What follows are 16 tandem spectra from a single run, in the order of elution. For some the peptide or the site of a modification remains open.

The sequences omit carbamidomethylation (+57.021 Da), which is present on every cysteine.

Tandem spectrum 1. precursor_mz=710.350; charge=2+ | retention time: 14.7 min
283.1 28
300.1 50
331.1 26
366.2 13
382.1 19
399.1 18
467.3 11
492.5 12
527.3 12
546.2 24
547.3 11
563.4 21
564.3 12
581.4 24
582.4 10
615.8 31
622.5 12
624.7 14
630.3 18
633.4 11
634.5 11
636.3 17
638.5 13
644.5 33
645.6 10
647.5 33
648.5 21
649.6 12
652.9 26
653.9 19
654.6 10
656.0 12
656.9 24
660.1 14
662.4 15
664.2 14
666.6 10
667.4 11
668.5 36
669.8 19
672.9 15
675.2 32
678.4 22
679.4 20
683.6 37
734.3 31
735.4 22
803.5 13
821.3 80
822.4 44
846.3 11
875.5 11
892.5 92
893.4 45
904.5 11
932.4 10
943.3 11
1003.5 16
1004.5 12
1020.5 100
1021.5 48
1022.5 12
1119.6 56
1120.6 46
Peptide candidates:
#1 NGQVQASSTSQSPK as its M+1 isotope 0.99
Modifications: none | Monoisotopic mass: 1417.6797 Da | Bonds covered: 9 of 13 | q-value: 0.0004
Peaks accounted for: 1020.5 is y10; 892.5 is y9; 821.3 is y8; 1119.6 is y11; 300.1 is b3; 1021.5 is y10+i; 1120.6 is y11+i; 893.4 is y9+i; 822.4 is y8+i; 647.5 is y6; 734.3 is y7; 283.1 is b3-NH3; 652.9 is y13(2+); 331.1 is y3; 546.2 is y5; 581.4 is b6-NH3; 382.1 is b4-NH3; 399.1 is b4; 630.3 is y6-NH3; 1003.5 is y10-NH3; 527.3 is b5; 1004.5 is y10-NH3+i; 943.3 is b10-NH3; 547.3 is y5+i; 582.4 is b6-NH3+i

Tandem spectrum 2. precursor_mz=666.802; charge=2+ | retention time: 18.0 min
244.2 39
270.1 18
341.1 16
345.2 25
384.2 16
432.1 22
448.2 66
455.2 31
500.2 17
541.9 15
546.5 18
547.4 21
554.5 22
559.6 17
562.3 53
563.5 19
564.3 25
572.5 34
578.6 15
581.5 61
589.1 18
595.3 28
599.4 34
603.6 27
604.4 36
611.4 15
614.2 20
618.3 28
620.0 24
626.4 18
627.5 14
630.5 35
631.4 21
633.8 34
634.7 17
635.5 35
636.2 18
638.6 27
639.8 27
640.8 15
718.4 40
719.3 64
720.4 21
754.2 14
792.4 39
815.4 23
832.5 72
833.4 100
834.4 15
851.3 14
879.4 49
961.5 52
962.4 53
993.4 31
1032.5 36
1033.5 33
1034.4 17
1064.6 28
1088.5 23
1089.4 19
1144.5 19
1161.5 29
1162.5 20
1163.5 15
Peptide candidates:
#1 AVEAENN(deam)GN(deam)STPK 0.85
Modifications: deamidation on N7 and deamidation on N9 | Monoisotopic mass: 1331.5841 Da | Bonds covered: 9 of 12 | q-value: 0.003
Peaks accounted for: 833.4 is y8; 719.3 is y7; 962.4 is y9; 244.2 is y2; 604.4 is y6; 1033.5 is y10; 345.2 is y3; 720.4 is y7+i; 547.4 is y5; 1162.5 is y11; 614.2 is b6; 1144.5 is y11-H2O; 500.2 is b5; 1034.4 is y10+i; 834.4 is y8+i; 1163.5 is y11+i

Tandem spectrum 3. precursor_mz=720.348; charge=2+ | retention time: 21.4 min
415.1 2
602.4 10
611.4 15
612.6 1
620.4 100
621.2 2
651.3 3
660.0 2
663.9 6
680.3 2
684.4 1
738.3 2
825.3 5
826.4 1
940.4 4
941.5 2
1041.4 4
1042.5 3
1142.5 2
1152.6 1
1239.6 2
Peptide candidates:
#1 LSPTTN(deam)SSSTTSQK 0.95
Modifications: deamidation on N6 | Monoisotopic mass: 1438.6787 Da | Bonds covered: 8 of 13 | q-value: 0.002
Peaks accounted for: 620.4 is y12(2+); 611.4 is y12-H2O(2+); 663.9 is y13(2+); 825.3 is y8; 1041.4 is y10; 940.4 is y9; 651.3 is y6; 1042.5 is y10+i; 738.3 is y7; 941.5 is y9+i; 1142.5 is y11; 826.4 is y8+i; 684.4 is b7-H2O

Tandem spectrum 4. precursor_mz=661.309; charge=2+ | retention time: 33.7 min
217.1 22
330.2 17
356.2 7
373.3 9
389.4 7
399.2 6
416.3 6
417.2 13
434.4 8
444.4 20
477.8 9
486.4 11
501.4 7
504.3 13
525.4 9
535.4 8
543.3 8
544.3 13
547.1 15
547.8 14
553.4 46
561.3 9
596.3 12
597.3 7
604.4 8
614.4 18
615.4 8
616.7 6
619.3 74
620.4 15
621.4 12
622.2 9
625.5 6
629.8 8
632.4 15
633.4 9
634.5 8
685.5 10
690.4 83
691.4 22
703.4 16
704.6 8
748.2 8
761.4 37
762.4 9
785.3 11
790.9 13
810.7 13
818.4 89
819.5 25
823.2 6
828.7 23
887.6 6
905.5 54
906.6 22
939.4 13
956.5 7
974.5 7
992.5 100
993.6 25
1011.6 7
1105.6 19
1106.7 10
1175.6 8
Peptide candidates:
#1 SEISSGAAN(deam)DIEK 0.95
Modifications: deamidation on N9 | Monoisotopic mass: 1320.6045 Da | Bonds covered: 8 of 12 | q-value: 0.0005
Peaks accounted for: 992.5 is y10; 818.4 is y8; 690.4 is y6; 619.3 is y5; 905.5 is y9; 553.4 is y11(2+); 761.4 is y7; 993.6 is y10+i; 819.5 is y8+i; 906.6 is y9+i; 691.4 is y6+i; 217.1 is b2; 1105.6 is y11; 330.2 is b3; 703.4 is b8; 620.4 is y5+i; 632.4 is b7; 504.3 is b5 or y4; 417.2 is b4; 486.4 is y4-H2O or b5-H2O; 1106.7 is y11+i; 685.5 is b8-H2O; 561.3 is b6; 762.4 is y7+i; 704.6 is b8+i; 1175.6 is b12; 604.4 is a7; 543.3 is b6-H2O; 974.5 is y10-H2O; 399.2 is b4-H2O

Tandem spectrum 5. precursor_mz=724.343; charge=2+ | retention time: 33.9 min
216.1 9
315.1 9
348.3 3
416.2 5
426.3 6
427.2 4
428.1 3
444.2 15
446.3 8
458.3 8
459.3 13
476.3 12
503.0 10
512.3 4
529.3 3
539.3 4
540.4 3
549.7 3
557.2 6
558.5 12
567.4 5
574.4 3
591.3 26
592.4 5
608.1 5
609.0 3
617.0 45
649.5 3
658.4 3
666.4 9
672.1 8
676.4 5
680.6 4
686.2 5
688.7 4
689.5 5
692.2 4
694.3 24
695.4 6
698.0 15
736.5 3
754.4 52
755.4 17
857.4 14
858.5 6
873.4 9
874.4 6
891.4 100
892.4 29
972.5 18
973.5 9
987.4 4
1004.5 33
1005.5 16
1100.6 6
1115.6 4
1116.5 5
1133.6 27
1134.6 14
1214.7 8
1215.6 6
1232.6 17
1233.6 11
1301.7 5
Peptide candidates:
#1 SQVEIHYDQNSK 0.99
Modifications: none | Monoisotopic mass: 1446.6739 Da | Bonds covered: 9 of 11 | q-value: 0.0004
Peaks accounted for: 891.4 is y7; 754.4 is y6; 617.0 is y10(2+); 1004.5 is y8; 892.4 is y7+i; 1133.6 is y9; 591.3 is y5; 694.3 is b6; 972.5 is b8; 1232.6 is y10; 755.4 is y6+i; 1005.5 is y8+i; 444.2 is b4; 1134.6 is y9+i; 857.4 is b7; 459.3 is y4-NH3; 558.5 is y9-H2O(2+); 476.3 is y4; 1233.6 is y10+i; 503.0 is y8(2+); 873.4 is y7-H2O; 666.4 is a6; 315.1 is b3; 973.5 is b8+i; 216.1 is b2; 458.3 is y4-H2O; 446.3 is y7(2+); 1214.7 is b10 or y10-H2O; 858.5 is b7+i; 426.3 is b4-H2O; 695.4 is b6+i; 1100.6 is b9; 557.2 is b5; 567.4 is y9(2+); 416.2 is a4; 676.4 is b6-H2O; 1301.7 is b11; 592.4 is y5+i; 1116.5 is y9-NH3; 539.3 is b5-H2O; 987.4 is y8-NH3; 1115.6 is y9-H2O; 348.3 is y3; 529.3 is a5

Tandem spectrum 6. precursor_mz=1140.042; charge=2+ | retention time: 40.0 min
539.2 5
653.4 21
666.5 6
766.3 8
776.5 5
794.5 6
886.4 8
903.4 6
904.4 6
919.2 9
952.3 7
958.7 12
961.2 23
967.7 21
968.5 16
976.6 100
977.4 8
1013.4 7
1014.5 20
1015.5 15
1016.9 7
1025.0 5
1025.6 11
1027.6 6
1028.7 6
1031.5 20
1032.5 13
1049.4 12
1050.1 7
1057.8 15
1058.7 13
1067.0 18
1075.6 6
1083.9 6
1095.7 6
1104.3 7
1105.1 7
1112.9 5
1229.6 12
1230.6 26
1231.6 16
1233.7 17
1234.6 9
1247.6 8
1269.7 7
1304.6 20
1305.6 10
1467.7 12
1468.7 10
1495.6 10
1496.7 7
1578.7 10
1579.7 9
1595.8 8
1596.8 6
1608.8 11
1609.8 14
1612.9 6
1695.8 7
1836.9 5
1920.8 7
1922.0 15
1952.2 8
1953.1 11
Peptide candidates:
#1 QTKPEVQYASDQHINNDYK as its M+1 isotope 0.98
Modifications: none | Monoisotopic mass: 2277.0662 Da | Bonds covered: 12 of 18 | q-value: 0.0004
Peaks accounted for: 1230.6 is b11-NH3; 961.2 is y16(2+); 653.4 is y5; 1304.6 is y11; 1014.5 is y8-NH3; 1031.5 is y8; 1233.7 is y10; 1231.6 is b11-NH3+i; 1015.5 is y8-NH3+i; 1032.5 is y8+i; 1467.7 is y12; 1229.6 is b11-H2O; 1608.8 is b14-NH3; 1305.6 is y11+i; 1468.7 is y12+i; 1578.7 is y13-NH3; 1234.6 is y10+i; 1579.7 is y13-NH3+i; 1595.8 is y13; 766.3 is y6; 1247.6 is b11; 886.4 is y7-NH3; 794.5 is b7-NH3; 1596.8 is y13+i; 1027.6 is b9-H2O; 903.4 is y7; 666.5 is b6-NH3; 1075.6 is y18(2+); 539.2 is y4; 1836.9 is b16-NH3; 1025.0 is y17(2+)

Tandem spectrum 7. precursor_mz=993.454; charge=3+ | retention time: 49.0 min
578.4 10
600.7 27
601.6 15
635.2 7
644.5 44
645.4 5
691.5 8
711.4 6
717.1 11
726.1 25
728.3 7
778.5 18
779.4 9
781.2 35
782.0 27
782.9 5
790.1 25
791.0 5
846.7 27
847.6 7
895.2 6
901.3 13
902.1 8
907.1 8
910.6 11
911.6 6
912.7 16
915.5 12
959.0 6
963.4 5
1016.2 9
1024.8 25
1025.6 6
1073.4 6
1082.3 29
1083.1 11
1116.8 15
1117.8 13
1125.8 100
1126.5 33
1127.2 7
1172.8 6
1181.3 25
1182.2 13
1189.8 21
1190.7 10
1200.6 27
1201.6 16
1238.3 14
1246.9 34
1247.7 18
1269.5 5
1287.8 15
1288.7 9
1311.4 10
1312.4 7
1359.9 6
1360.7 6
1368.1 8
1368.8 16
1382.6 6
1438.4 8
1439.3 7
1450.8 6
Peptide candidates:
#1 LENENQSDNNQIQYSPSTHSLTTNSR as its M+1 isotope 0.40
#2 LENENQSDNN(deam)QIQYSPSTHSLTTNSR 0.20
#3 LENENQSDN(deam)NQIQYSPSTHSLTTNSR 0.10
#4 LENEN(deam)QSDNNQIQYSPSTHSLTTNSR 0.05
Peaks accounted for (top candidate): 1125.8 is y20(2+); 644.5 is y12(2+); 781.2 is y14-H2O(2+); 1246.9 is y22(2+); 1082.3 is y19(2+); 1200.6 is y11 or b21(2+); 846.7 is y15(2+); 1024.8 is y18(2+); 726.1 is y13(2+); 790.1 is y14(2+); 1189.8 is y21(2+); 778.5 is y7; 1287.8 is y12; 1116.8 is y20-H2O(2+); 915.5 is y8; 717.1 is y13-H2O(2+); 910.6 is y16(2+); 578.4 is y5; 1311.4 is y23(2+); 1288.7 is y12+i; 779.4 is y7+i; 691.5 is y6; 1368.1 is y24(2+); 728.3 is b6; 1450.8 is y13; 711.4 is b6-NH3

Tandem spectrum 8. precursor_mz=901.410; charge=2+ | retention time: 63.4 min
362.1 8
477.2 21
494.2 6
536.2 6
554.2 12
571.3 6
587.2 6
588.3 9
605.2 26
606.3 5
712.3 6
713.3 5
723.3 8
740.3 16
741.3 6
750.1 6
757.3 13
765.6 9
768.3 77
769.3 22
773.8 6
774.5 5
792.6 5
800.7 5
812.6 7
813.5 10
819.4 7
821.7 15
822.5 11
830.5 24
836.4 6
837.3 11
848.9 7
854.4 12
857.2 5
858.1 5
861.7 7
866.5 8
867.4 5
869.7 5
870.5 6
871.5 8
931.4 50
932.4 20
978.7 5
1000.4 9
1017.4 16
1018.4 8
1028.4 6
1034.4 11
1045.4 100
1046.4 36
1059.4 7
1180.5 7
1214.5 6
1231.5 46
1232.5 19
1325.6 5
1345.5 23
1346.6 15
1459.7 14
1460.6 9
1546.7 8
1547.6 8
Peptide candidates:
#1 AALSNNWNYYQDSGAK 0.99
Modifications: none | Monoisotopic mass: 1800.8067 Da | Bonds covered: 11 of 15 | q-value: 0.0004
Peaks accounted for: 1045.4 is y9; 768.3 is y7; 931.4 is y8; 1231.5 is y10; 1046.4 is y9+i; 605.2 is y6; 830.5 is y14(2+); 1345.5 is y11; 769.3 is y7+i; 477.2 is y5; 932.4 is y8+i; 1232.5 is y10+i; 740.3 is b7-NH3; 1017.4 is b9-NH3; 1346.6 is y11+i; 1459.7 is y12; 757.3 is b7; 554.2 is b6-NH3; 854.4 is b8-NH3; 1034.4 is b9; 588.3 is y6-NH3; 1460.6 is y12+i; 1547.6 is y13+i; 1018.4 is b9-NH3+i; 1546.7 is y13; 871.5 is b8; 362.1 is y4; 1180.5 is b10-NH3; 773.8 is y13(2+); 741.3 is b7-NH3+i; 1214.5 is y10-NH3; 587.2 is y6-H2O; 571.3 is b6; 1028.4 is y9-NH3; 606.3 is y6+i; 1325.6 is b11

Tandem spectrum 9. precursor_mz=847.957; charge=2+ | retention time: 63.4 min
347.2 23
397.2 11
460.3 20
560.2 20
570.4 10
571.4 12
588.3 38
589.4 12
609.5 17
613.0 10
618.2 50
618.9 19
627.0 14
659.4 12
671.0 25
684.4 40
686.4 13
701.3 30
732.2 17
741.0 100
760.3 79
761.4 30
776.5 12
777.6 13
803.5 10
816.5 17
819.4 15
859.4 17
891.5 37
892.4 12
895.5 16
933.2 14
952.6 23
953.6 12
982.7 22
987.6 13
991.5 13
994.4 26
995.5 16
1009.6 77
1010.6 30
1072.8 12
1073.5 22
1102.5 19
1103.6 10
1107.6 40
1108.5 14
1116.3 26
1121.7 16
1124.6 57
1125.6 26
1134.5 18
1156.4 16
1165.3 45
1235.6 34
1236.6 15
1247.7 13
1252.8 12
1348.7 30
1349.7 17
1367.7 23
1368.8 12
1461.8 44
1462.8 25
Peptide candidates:
#1 TLLDQN(deam)GGGHIQIISK 0.99
Modifications: deamidation on N6 | Monoisotopic mass: 1693.8999 Da | Bonds covered: 12 of 15 | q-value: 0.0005
Peaks accounted for: 741.0 is y14(2+); 1009.6 is y10; 1124.6 is y11; 1461.8 is b14; 684.4 is y13(2+) or y6-NH3; 1107.6 is b11; 588.3 is y5; 1235.6 is b12; 1010.6 is y10+i; 701.3 is y6; 1348.7 is b13; 1125.6 is y11+i; 994.4 is b10; 952.6 is y9; 347.2 is y3; 1367.7 is y13; 460.3 is y4; 1349.7 is b13+i; 895.5 is y8; 995.5 is b10+i; 1236.6 is b12+i; 627.0 is y12(2+); 1108.5 is b11+i; 686.4 is b6; 571.4 is b5 or y5-NH3; 1368.8 is y13+i; 589.4 is y5+i; 953.6 is y9+i; 570.4 is y5-H2O

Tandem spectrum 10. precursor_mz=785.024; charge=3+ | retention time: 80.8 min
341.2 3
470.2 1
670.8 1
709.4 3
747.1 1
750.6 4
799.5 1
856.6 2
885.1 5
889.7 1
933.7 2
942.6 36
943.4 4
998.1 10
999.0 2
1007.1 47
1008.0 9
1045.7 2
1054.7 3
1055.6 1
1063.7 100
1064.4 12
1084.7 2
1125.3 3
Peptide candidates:
#1 NILENGDYYGYEFN(deam)EDRLK 0.30
#2 NILEN(deam)GDYYGYEFNEDRLK 0.30
The fragments leave the site open.
Peaks accounted for (top candidate): 1063.7 is y17(2+); 1007.1 is y16(2+); 942.6 is y15(2+); 1064.4 is b9-H2O; 998.1 is y16-H2O(2+); 885.1 is y14(2+); 341.2 is b3

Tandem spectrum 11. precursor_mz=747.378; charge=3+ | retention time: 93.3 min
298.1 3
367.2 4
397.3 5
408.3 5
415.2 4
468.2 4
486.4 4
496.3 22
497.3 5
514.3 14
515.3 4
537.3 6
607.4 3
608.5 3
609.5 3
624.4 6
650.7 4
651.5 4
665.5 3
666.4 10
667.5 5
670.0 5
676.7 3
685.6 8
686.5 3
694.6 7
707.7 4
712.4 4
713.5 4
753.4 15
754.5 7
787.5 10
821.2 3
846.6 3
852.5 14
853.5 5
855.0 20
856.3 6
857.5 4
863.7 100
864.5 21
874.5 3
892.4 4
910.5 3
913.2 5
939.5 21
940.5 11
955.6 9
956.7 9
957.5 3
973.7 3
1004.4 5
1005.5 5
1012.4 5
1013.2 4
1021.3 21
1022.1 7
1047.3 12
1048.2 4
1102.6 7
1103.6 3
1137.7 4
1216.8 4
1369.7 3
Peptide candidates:
#1 VVESVPADLLNYSVSEENFK as its M+1 isotope 0.99
Modifications: none | Monoisotopic mass: 2238.1056 Da | Bonds covered: 13 of 19 | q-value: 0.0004
Peaks accounted for: 863.7 is y15(2+); 496.3 is b5-H2O; 939.5 is y8; 1021.3 is y18(2+); 753.4 is y6; 514.3 is b5; 852.5 is y7; 1047.3 is b19(2+); 940.5 is y8+i; 787.5 is b15(2+); 666.4 is y5; 754.5 is y6+i; 1102.6 is y9; 694.6 is b13(2+); 537.3 is y4; 667.5 is y5+i; 397.3 is b4-H2O; 913.2 is y16(2+); 853.5 is y7+i; 497.3 is b5-H2O+i; 408.3 is y3; 486.4 is a5; 515.3 is b5+i; 1137.7 is b11; 973.7 is b18(2+); 910.5 is b9; 1103.6 is y9+i; 665.5 is y11(2+); 1369.7 is b13-H2O

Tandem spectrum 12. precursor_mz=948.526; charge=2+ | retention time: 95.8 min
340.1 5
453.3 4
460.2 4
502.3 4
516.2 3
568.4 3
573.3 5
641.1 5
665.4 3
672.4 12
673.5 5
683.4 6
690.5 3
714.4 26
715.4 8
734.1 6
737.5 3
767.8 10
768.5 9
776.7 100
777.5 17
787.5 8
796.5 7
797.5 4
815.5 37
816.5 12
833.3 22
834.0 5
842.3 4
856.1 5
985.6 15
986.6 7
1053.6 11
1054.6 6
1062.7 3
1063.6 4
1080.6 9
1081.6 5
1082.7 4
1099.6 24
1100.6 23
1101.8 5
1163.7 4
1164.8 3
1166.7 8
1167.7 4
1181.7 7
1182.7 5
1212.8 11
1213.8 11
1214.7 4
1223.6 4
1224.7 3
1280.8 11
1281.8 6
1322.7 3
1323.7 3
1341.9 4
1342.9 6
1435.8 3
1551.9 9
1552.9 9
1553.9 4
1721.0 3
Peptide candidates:
#1 TEIPLEINGITPDLEIK as its M+1 isotope 0.99
Modifications: none | Monoisotopic mass: 1894.0299 Da | Bonds covered: 9 of 16 | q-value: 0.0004
Peaks accounted for: 776.7 is y14(2+); 815.5 is y7; 714.4 is y6; 1099.6 is y10; 833.3 is y15(2+); 985.6 is y9; 816.5 is y7+i; 1212.8 is y11; 768.5 is a7; 1552.9 is y14+i; 1080.6 is b10; 1551.9 is y14; 715.4 is y6+i; 796.5 is b7; 986.6 is y9+i; 1181.7 is b11; 683.4 is b6; 1182.7 is b11+i; 502.3 is y4; 1341.9 is y12; 1063.6 is b10-NH3; 1163.7 is b11-H2O; 665.4 is b6-H2O; 1062.7 is b10-H2O; 1721.0 is a16; 1164.8 is b11-H2O+i

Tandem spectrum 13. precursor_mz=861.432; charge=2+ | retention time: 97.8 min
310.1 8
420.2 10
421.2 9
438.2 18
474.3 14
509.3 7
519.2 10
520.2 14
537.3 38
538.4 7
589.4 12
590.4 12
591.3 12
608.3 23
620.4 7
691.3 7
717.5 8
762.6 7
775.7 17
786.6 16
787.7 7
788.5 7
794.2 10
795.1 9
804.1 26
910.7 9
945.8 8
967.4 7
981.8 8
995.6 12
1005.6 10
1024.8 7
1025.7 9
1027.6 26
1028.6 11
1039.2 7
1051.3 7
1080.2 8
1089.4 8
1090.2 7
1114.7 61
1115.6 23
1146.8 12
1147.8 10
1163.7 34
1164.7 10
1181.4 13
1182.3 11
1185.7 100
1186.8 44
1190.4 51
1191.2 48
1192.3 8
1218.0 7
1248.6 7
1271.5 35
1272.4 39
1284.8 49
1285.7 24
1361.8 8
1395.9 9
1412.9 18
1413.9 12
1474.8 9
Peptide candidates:
#1 N(deam)GHQVASYFQDLLTK 0.90
Modifications: deamidation on N1 | Monoisotopic mass: 1720.8420 Da | Bonds covered: 13 of 14 | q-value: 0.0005
Peaks accounted for: 1185.7 is y10; 1114.7 is y9; 1284.8 is y11; 1186.8 is y10+i; 537.3 is b5; 1027.6 is y8; 804.1 is y14(2+); 1285.7 is y11+i; 1115.6 is y9+i; 608.3 is b6; 438.2 is b4; 1412.9 is y12; 775.7 is y13(2+); 520.2 is b5-NH3; 474.3 is y4; 590.4 is b6-H2O; 589.4 is y5; 1413.9 is y12+i; 1028.6 is y8+i; 1005.6 is b9; 420.2 is b4-H2O; 519.2 is b5-H2O; 1474.8 is b13; 717.5 is y6; 1361.8 is b12; 310.1 is b3; 538.4 is b5+i; 509.3 is a5; 788.5 is b14(2+); 1248.6 is b11

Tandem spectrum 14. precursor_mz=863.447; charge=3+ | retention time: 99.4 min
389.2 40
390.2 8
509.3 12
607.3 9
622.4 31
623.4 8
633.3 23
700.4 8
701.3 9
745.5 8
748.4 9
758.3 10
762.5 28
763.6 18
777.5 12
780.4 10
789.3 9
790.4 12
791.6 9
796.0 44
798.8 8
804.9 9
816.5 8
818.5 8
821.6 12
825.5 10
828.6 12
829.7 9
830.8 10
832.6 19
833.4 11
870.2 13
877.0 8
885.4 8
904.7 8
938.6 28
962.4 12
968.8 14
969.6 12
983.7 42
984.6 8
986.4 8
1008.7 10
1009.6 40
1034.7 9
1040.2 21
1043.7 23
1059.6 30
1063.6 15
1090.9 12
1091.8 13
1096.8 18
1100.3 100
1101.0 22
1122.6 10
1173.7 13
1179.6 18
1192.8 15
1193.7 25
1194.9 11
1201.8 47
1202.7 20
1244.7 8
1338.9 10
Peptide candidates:
#1 GQPILIGTSQVVDSETLSEMLNQK as its M+1 isotope 0.98
Modifications: none | Monoisotopic mass: 2586.3211 Da | Bonds covered: 12 of 23 | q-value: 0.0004
Peaks accounted for: 1100.3 is b21(2+); 1201.8 is y22(2+); 983.7 is y18(2+); 389.2 is y3; 622.4 is b6; 762.5 is y6 or b8-H2O; 1193.7 is b12; 633.3 is y5; 1043.7 is b20(2+); 1040.2 is y19(2+); 1096.8 is y20(2+); 1192.8 is y22-H2O(2+) or y10; 1063.6 is y9; 870.2 is b17(2+); 962.4 is y8; 509.3 is b5; 1194.9 is b12+i; 780.4 is b8; 1034.7 is b20-H2O(2+); 623.4 is b6+i; 904.7 is y16(2+) or b18-H2O(2+); 390.2 is y3+i

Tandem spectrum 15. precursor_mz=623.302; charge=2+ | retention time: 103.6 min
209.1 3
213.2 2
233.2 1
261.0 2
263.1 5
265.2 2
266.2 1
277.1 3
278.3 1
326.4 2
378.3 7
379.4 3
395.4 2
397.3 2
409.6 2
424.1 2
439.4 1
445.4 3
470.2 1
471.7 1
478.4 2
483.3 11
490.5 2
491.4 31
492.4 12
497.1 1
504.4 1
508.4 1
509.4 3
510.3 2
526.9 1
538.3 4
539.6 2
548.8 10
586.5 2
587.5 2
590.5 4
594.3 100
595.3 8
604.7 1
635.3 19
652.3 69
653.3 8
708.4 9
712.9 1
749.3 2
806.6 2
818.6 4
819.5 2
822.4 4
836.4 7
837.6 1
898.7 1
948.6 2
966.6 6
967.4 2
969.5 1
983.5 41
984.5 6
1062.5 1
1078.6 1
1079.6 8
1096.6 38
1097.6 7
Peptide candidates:
#1 IYFNNPSFLM 0.99
Modifications: none | Monoisotopic mass: 1244.5900 Da | Bonds covered: 7 of 9 | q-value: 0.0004
Peaks accounted for: 594.3 is y5; 652.3 is b5; 983.5 is b8; 1096.6 is b9; 635.3 is b5-NH3; 708.4 is y6; 1079.6 is b9-NH3; 653.3 is b5+i; 595.3 is y5+i; 1097.6 is b9+i; 836.4 is b7; 966.6 is b8-NH3; 984.5 is b8+i; 263.1 is y2; 822.4 is y7; 538.3 is b4; 277.1 is b2; 967.4 is b8-NH3+i; 837.6 is b7+i

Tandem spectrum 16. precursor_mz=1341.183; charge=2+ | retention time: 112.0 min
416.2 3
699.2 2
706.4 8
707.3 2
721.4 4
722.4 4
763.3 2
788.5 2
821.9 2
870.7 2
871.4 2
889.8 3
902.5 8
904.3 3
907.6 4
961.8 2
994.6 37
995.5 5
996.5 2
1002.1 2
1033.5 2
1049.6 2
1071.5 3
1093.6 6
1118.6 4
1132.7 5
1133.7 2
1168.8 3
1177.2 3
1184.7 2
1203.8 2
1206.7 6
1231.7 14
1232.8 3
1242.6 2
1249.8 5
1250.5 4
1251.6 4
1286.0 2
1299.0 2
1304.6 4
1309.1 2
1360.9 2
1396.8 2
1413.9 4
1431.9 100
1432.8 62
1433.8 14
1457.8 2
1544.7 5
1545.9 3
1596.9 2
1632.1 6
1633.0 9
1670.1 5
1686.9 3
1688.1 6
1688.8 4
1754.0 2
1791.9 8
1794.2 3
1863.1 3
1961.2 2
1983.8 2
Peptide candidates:
#1 VVELTEFACSIPQLVSGETQMVSR as its M+1 isotope 0.90
Modifications: only the fixed ones | Monoisotopic mass: 2679.3248 Da | Bonds covered: 10 of 23 | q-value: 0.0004
Peaks accounted for: 1431.9 is y13; 1432.8 is y13+i; 994.6 is y9; 1231.7 is b11-H2O; 1791.9 is y16; 1206.7 is y11; 1093.6 is y10; 1632.1 is y15; 995.5 is y9+i; 1249.8 is b11; 907.6 is y8; 1413.9 is y13-H2O; 721.4 is y6; 1118.6 is b10-H2O; 1232.8 is b11-H2O+i; 1686.9 is b15; 1863.1 is y17; 1177.2 is y21(2+); 1049.6 is b9; 871.4 is b8-H2O; 1457.8 is b13-NH3

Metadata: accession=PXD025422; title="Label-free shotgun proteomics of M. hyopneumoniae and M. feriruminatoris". Species listed for the study: Mesomycoplasma hyopneumoniae 232 and Mycoplasma feriruminatoris. Whole-proteome label-free shotgun comparison of a slow-growing mycoplasma (M. hyopneumoniae) and a fast-growing one (M. feriruminatoris) to study proteome features linked to growth rate. Cells of each species were grown in their own medium, lysed with urea or SDS buffer, with two biological replicates per condition and species. Sample conditions: strain: 232; material: cells; medium: Hayflick medium without glucose with 0.5% sodium pyruvate; time: 48 h growth. Enzyme used for proteolysis: trypsin. Spectra were acquired by CID fragmentation; the instrument was LTQ Orbitrap Velos. Expect fragment mass errors of up to 0.5 m/z.